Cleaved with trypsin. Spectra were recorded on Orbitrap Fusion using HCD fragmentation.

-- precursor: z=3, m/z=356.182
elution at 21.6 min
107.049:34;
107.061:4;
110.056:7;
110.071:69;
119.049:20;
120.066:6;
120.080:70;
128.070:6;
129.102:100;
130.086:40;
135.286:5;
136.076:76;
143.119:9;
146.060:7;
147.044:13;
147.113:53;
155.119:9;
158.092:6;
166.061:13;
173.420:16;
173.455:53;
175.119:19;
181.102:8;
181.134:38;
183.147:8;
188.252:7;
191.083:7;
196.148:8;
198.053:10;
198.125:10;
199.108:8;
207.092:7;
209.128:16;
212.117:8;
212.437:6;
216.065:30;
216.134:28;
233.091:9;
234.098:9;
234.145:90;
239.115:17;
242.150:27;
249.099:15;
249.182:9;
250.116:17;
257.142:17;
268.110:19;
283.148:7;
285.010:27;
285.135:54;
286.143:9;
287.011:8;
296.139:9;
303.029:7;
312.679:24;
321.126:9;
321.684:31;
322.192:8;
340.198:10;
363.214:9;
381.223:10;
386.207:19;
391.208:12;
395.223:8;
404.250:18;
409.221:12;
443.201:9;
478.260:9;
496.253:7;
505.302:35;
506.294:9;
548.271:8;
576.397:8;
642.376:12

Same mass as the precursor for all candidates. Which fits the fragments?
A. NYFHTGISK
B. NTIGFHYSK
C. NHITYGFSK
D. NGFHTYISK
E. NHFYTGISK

Pick A, NYFHTGISK. Matched b and y ions per candidate: 6 for A, 4 for B, 2 for C, 2 for D and 4 for E.

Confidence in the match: 99%
Annotated peaks:
H immonium 110.07
F immonium 120.08
y1-18 129.10
y1-17 130.09
Y immonium 136.08
y1 147.11
y2-18 216.13
y2 234.15
a2 250.12
internal HTG 296.14
y6-18^2+ 312.68
y6^2+ 321.68
y7-18^2+ 386.21
y7^2+ 395.22
y4 404.25
internal HTGI 409.22
y5 505.30